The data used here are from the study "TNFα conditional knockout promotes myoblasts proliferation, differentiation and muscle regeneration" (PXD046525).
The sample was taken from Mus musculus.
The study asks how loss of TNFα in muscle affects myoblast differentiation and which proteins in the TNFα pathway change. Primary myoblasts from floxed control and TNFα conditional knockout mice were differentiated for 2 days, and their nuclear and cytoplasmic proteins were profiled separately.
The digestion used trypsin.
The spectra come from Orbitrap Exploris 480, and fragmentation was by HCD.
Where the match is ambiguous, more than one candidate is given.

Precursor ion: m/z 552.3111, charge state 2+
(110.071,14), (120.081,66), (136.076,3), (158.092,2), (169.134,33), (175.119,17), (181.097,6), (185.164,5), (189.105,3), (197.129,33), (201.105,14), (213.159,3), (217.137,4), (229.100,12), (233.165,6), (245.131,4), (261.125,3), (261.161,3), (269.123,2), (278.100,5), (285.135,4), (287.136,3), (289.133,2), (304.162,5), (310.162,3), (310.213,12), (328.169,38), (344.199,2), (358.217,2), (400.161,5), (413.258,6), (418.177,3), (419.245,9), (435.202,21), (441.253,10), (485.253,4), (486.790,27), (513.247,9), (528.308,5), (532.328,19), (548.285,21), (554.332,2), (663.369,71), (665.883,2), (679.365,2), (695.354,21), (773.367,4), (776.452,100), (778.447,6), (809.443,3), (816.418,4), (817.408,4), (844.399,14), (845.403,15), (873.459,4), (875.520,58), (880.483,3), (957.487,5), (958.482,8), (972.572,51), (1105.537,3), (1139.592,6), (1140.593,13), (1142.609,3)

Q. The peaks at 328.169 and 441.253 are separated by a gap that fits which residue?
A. Between the peaks lies a gap of 113.084, matching leucine or isoleucine (L/I), for which the residue mass is 113.084.

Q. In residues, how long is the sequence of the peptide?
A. 9 residues long.

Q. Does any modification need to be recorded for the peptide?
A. No, nothing to report.

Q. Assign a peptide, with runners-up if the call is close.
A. MPVIMIIMR
Reliability: firm

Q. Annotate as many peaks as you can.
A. 158.092 y1-NH3, 169.134 PV-CO internal, 175.119 y1, 185.164 VI-CO internal, 197.129 PV internal, 201.105 a2, 213.159 VI internal, 217.137 IM-CO internal, 229.100 b2, 245.131 IM internal, 289.133 y2-NH3, 310.162 b3-H2O, 310.213 PVI internal, 328.169 b3, 344.199 VIM internal, 358.217 IMI internal, 413.258 a4, 419.245 y3, 441.253 b4, 486.790 y8^2, 532.328 y4, 663.369 y5, 776.452 y6, 875.520 y7, 972.572 y8

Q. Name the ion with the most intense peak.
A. m/z 776.452 is y6: the last 6 residues (IMIIMR), charge 1+.

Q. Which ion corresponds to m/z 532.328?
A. m/z 532.328 represents y4, namely the last 4 residues (IIMR), charge 1+.